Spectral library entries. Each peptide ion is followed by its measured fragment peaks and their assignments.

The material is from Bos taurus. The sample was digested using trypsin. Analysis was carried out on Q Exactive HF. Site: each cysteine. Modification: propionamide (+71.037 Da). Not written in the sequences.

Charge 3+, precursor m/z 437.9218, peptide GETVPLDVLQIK
90.744 (35) / 98.799 (30) / 120.081 (53)
129.102 (55) = y1-H2O / 141.065 (34) / 147.113 (46) = y1
159.076 (59) = a2 / 173.128 (58) / 175.119 (65)
183.150 (56) / 187.072 (34) = b2 / 199.181 (44)
227.177 (48) / 242.150 (62) / 260.197 (47) = y2
270.109 (34) = b3-H2O / 288.119 (29) = b3 / 303.548 (65)
303.584 (41) / 314.692 (43) / 326.171 (89) = internal PLD
369.177 (35) = b4-H2O / 371.230 (37) = y3-NH3 / 388.255 (39) = y3
463.287 (34) = y8^2 / 463.790 (40) = y8^2+i / 501.340 (96) = y4
715.432 (100) = y6 / 857.382 (65) / 1296.691 (30)
ID confidence: confident, 99%

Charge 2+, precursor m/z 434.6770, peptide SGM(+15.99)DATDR
98.984 (69) / 116.745 (15) / 117.066 (19) = a2
120.047 (23) / 139.015 (15) / 144.830 (16)
145.060 (35) = b2 / 175.118 (42) = y1 / 212.966 (66)
226.130 (17) / 292.096 (25) = b3 / 330.652 (45) = y6-CH4SO^2
359.163 (25) / 362.648 (40) = y6^2 / 383.120 (17)
391.190 (41) = y3 / 393.671 (21) / 402.677 (63) = p-CH4SO^2
462.233 (47) = y4 / 577.254 (100) = y5
ID confidence: confident, 99%